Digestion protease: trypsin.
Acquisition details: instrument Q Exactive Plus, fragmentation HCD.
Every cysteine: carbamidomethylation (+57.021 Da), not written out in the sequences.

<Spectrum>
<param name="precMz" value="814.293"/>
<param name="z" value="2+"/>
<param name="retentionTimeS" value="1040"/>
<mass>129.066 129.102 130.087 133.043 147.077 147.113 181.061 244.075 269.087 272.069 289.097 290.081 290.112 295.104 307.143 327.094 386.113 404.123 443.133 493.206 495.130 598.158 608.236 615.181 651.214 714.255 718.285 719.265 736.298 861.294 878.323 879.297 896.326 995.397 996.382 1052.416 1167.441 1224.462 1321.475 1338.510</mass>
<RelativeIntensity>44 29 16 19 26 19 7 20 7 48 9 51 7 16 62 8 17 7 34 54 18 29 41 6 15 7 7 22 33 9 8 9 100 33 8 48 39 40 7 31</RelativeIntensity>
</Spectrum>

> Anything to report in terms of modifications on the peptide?
Yes. On the peptide: deamidation on N5.

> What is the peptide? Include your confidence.
ECNGN(deam)GVCQDGECK
ID confidence: 0.99
Not ruled out: none found

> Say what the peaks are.
y1 at 147.113, y2 at 307.143, y4 at 493.206, y5 at 608.236, y6 at 736.298, y7 at 896.326, y8 at 995.397, y9 at 1052.416, y10 at 1167.441, y11 at 1224.462, y12 at 1338.510, b2 at 290.081, b3 at 404.123, y1-H2O at 129.102, y1-NH3 at 130.087, y6-H2O at 718.285, y6-NH3 at 719.265, y7-H2O at 878.323, y7-NH3 at 879.297, y12-NH3 at 1321.475, b2-H2O at 272.069, b3-H2O at 386.113, b4-H2O at 443.133, b6-H2O at 615.181, b7-H2O at 714.255, CQ internal at 289.097, imm C(cam) at 133.043